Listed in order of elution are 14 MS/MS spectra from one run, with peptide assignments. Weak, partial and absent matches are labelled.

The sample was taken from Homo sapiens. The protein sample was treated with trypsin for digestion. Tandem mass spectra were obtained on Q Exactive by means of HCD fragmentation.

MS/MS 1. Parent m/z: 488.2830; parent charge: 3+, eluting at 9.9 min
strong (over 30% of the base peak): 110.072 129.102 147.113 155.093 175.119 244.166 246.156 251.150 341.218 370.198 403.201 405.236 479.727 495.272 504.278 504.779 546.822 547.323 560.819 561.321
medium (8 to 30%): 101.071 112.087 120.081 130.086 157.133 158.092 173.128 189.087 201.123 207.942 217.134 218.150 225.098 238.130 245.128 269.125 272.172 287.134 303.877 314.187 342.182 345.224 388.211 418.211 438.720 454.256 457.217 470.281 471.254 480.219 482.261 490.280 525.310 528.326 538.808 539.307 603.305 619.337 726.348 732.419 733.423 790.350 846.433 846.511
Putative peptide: no confident match
Precursor neutral mass: 1461.827 Da

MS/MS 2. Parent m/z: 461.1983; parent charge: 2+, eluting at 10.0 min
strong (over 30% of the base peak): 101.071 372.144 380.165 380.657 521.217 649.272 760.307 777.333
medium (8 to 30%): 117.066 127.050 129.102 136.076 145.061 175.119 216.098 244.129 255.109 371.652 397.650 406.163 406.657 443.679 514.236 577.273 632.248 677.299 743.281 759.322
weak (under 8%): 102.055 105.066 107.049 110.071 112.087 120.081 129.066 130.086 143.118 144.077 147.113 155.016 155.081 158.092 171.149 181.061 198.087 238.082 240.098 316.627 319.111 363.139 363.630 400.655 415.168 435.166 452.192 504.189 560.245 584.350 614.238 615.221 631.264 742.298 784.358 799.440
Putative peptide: AGSGAC[Carbamidomethyl]QDR - low
Precursor neutral mass: 920.382 Da
Marked peaks:
* 175.119 = y1
* 649.272 = y5
* 129.066 = b2
* 216.098 = b3
* 504.189 = b6
* 632.248 = b7
* 158.092 = y1-NH3
* 631.264 = y5-H2O
* 316.627 = y5-NH3 2+
* 198.087 = b3-H2O
* 255.109 = b4-H2O
* 614.238 = b7-H2O
* 615.221 = b7-NH3
* 101.071 = a2
* 452.192 = precursor-H2O 2+
* 112.087 = R-NH3 immonium

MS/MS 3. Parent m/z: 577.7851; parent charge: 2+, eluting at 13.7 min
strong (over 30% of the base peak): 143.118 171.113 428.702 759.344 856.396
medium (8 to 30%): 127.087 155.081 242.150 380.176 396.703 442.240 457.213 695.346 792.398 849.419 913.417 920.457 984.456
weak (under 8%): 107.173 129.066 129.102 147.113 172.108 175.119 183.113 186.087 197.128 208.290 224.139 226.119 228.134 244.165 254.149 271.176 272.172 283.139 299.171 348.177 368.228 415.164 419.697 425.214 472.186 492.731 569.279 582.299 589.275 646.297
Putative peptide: no reliable match
Precursor neutral mass: 1153.556 Da

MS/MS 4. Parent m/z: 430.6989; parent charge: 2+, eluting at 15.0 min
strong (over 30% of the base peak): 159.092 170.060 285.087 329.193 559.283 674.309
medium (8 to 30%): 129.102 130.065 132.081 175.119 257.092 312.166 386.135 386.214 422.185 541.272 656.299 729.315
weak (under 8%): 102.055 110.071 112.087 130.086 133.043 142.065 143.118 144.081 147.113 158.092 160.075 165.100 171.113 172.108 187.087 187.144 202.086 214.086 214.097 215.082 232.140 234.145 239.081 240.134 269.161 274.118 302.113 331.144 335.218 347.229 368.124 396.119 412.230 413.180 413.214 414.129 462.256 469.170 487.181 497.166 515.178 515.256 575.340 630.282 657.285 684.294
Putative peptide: WDETPGR - fairly high
Formula: C37H53N11O13 | Precursor error: +0.9 ppm | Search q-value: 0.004 | Source protein: Splicing factor 3B subunit 1 (SF3B1, O75533) | Residues: 232-238 | Precursor neutral mass: 859.383 Da
Marked peaks:
* 175.119 = y1
* 232.140 = y2
* 329.193 = y3
* 559.283 = y5
* 674.309 = y6
* 302.113 = b2
* 158.092 = y1-NH3
* 312.166 = y3-NH3
* 412.230 = y4-H2O
* 413.214 = y4-NH3
* 541.272 = y5-H2O
* 656.299 = y6-H2O
* 657.285 = y6-NH3
* 274.118 = a2
* 422.185 = precursor-NH3 2+
* 102.055 = E immonium
* 112.087 = R-NH3 immonium
* 159.092 = W immonium

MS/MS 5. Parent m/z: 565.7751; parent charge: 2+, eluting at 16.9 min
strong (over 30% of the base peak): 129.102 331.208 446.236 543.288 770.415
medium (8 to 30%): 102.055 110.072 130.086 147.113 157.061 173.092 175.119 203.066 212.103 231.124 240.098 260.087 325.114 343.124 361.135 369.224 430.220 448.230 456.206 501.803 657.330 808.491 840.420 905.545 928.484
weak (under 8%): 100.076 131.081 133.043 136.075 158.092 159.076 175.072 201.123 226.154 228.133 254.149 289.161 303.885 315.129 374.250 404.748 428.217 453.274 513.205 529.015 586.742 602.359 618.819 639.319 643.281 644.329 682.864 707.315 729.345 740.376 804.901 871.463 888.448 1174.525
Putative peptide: unknown
Precursor neutral mass: 1129.536 Da

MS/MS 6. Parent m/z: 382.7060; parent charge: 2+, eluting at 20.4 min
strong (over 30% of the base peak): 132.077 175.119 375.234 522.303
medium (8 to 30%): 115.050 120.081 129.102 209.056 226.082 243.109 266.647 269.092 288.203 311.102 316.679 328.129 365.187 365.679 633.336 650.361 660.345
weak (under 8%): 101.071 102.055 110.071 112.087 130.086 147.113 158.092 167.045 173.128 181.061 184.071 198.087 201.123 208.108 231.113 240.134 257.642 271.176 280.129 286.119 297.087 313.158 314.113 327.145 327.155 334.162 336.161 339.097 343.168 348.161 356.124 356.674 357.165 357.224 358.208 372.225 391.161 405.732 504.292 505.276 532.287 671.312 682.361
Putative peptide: no reliable match
Precursor neutral mass: 763.397 Da

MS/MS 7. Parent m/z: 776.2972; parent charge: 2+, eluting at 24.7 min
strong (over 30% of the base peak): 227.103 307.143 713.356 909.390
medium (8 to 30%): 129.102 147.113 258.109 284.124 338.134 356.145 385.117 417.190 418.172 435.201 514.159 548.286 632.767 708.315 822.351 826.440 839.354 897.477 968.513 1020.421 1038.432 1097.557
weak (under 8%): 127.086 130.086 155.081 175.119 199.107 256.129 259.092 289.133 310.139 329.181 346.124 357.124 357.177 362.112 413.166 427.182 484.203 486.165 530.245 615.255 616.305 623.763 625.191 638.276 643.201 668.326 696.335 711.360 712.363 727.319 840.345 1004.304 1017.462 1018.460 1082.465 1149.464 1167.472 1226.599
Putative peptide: no peptide assigned
Precursor neutral mass: 1550.580 Da

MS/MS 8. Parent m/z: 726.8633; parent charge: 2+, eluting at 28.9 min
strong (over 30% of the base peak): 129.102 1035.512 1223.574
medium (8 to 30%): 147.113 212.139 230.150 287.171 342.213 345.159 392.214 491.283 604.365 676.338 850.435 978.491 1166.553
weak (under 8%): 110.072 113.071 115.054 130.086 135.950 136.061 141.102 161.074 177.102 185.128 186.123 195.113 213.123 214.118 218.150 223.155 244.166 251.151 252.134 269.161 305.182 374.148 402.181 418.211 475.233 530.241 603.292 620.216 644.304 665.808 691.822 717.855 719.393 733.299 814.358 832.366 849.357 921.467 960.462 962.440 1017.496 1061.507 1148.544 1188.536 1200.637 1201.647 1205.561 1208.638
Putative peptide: GMGGAMDLVSSAKTK - medium
Precursor neutral mass: 1451.712 Da
Marked peaks:
* 147.113 = y1
* 374.148 = b5
* 620.216 = b7
* 733.299 = b8
* 832.366 = b9
* 1205.561 = b13
* 129.102 = y1-H2O
* 130.086 = y1-NH3
* 230.150 = y2-H2O
* 814.358 = b9-H2O
* 1188.536 = b13-NH3
* 161.074 = a2
* 717.855 = precursor-H2O 2+

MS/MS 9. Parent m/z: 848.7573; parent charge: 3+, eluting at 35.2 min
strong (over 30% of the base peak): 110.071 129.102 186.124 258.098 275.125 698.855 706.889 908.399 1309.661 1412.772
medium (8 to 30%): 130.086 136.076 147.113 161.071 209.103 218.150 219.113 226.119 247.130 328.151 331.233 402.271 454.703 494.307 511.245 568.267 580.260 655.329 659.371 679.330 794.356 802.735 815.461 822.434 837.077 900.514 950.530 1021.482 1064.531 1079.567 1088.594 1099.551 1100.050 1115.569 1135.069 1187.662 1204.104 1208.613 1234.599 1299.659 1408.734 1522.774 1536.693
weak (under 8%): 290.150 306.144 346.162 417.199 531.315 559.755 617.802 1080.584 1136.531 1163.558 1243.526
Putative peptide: none found
Precursor neutral mass: 2543.250 Da

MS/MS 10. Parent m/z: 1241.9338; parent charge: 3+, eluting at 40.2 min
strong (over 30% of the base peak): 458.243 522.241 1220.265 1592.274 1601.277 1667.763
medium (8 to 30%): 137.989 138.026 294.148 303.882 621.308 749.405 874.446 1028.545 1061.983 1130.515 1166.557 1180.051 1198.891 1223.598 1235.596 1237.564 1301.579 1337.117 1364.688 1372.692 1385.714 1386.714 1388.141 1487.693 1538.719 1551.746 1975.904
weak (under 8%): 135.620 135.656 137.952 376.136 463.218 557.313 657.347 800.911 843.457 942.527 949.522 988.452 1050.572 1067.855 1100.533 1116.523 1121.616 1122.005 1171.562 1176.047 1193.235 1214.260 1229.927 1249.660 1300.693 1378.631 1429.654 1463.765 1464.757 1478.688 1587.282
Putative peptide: not identified
Precursor neutral mass: 3722.780 Da

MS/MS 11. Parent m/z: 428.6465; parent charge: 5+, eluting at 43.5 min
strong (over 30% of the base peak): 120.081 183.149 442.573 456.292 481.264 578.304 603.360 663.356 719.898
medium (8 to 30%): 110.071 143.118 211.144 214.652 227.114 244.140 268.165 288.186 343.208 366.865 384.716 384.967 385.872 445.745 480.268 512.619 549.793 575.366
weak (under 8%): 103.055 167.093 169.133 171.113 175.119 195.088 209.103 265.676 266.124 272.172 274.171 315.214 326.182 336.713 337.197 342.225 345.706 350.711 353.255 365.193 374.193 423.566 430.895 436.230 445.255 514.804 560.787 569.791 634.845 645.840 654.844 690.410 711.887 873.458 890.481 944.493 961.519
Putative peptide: none found
Precursor neutral mass: 2138.196 Da

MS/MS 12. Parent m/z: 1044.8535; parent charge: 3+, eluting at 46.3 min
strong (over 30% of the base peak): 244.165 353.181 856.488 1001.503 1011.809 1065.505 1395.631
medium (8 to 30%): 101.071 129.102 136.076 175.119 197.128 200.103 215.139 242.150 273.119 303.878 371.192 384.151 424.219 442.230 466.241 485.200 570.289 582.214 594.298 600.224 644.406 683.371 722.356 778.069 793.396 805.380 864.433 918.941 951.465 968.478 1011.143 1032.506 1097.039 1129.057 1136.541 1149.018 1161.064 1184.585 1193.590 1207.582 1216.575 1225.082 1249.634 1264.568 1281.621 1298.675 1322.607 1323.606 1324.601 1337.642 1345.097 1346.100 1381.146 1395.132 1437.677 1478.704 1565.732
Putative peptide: none found
Precursor neutral mass: 3131.539 Da

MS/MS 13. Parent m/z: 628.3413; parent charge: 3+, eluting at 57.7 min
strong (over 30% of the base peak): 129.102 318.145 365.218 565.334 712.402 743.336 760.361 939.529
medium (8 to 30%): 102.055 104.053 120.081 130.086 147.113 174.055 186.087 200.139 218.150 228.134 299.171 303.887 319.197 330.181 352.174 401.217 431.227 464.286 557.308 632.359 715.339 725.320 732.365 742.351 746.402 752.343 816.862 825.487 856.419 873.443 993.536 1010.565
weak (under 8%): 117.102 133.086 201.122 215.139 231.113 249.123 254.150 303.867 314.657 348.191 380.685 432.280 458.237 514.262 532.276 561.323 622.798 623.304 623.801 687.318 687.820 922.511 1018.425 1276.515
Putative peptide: no reliable match
Precursor neutral mass: 1882.002 Da

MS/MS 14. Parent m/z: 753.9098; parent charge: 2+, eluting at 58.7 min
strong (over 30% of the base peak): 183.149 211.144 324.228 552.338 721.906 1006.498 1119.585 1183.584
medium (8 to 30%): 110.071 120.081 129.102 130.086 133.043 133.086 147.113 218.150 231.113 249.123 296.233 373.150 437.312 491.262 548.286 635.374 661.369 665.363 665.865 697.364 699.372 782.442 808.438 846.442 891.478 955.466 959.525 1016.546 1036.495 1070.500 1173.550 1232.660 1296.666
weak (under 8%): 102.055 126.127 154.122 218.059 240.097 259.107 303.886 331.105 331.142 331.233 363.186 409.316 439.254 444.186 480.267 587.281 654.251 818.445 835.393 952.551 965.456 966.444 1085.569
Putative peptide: not identified
Precursor neutral mass: 1505.805 Da